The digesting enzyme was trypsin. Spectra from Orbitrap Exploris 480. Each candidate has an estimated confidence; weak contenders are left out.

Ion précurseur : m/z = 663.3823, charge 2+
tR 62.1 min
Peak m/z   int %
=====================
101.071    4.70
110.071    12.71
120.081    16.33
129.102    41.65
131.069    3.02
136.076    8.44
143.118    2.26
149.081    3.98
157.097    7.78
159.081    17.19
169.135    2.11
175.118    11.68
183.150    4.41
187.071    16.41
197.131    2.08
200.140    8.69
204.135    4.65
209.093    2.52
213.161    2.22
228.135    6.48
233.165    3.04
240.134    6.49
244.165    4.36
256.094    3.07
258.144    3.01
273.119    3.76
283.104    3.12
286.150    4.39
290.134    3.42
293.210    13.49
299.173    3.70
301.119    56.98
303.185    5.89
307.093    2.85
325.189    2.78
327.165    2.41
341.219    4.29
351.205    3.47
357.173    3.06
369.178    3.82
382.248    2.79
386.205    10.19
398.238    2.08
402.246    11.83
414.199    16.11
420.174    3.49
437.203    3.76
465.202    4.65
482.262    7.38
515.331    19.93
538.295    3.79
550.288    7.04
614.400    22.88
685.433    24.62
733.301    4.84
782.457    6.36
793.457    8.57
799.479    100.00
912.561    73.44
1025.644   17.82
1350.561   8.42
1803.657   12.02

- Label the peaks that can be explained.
  175.118: y1 +R, 402.246: y3 +VQ, 515.331: y4 +I, 614.400: y5 +V, 685.433: y6 +A, 799.479: y7 +N, 912.561: y8 +L, 1025.644: y9 +L, 187.071: b2 +DA, 301.119: b3 +N, 414.199: b4 +L, 286.150: y2-NH3, 782.457: y7-NH3, 283.104: b3-H2O, 273.119: a3, 386.205: a4, 200.140: NL-CO internal, 213.161: VI internal, 228.135: NL internal, 299.173: ANL internal, 341.219: NLL internal, 398.238: LNAV internal, 101.071: immonium Q

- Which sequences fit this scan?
  1. DANLLNAVIVQR | 99%

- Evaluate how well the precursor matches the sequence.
  The theoretical m/z is 663.3804, which gives an error of +2.8 ppm.